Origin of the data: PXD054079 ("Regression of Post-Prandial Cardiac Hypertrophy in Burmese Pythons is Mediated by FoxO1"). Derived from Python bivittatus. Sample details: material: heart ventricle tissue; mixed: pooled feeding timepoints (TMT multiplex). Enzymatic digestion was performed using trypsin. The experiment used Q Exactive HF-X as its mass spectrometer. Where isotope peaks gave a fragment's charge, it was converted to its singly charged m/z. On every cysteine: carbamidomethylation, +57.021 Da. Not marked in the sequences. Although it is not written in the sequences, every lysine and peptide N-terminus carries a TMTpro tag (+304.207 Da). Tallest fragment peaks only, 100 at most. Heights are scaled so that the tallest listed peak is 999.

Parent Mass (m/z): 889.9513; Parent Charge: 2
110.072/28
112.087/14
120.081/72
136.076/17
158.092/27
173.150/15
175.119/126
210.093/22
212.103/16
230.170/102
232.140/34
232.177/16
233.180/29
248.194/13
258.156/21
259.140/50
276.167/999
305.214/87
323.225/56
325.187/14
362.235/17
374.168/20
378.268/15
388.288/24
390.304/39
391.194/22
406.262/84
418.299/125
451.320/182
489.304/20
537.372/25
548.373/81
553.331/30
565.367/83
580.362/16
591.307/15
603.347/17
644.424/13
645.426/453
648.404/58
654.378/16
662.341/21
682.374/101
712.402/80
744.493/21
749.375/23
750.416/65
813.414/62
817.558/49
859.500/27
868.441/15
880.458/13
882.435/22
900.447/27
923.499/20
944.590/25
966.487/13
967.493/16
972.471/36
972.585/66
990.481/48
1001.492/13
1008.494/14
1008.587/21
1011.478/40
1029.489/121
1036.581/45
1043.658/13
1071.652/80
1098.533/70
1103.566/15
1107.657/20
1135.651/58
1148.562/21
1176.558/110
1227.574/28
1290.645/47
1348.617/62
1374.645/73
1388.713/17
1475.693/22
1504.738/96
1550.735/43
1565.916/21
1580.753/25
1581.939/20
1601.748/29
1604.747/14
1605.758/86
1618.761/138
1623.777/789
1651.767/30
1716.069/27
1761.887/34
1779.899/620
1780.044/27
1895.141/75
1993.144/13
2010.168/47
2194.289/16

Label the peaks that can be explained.
* 112.09 = R-NH3 immonium
* 120.08 = F immonium
* 158.09 = y1-NH3
* 175.12 = y1
* 258.16 = y2-H2O
* 259.14 = y2-NH3
* 276.17 = y2
* 305.21 = whole tag
* 374.17 = y3-NH3
* 378.27 = a1
* 391.19 = y3
* 406.26 = b1
* 553.33 = b2
* 603.35 = y5
* 654.38 = a3
* 682.37 = b3
* 750.42 = y6
* 813.41 = b4
* 882.44 = b5-H2O
* 900.45 = b5
* 966.49 = y8
* 967.49 = y8 M+1
* 1001.49 = a6
* 1011.48 = b6-H2O
* 1029.49 = b6
* 1148.56 = a7
* 1176.56 = b7
* 1388.71 = b9

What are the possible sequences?
TFEMSEFIVDTR
Reliability: confident, 99%
Other candidates: none

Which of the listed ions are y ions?
y1, y2, y3, y5, y6 and y8.

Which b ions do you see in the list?
b1, b2, b3, b4, b5, b6, b7 and b9.

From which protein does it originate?
Filamin-C (FLNC, A0A9F5IMK9), residues 2059 to 2070.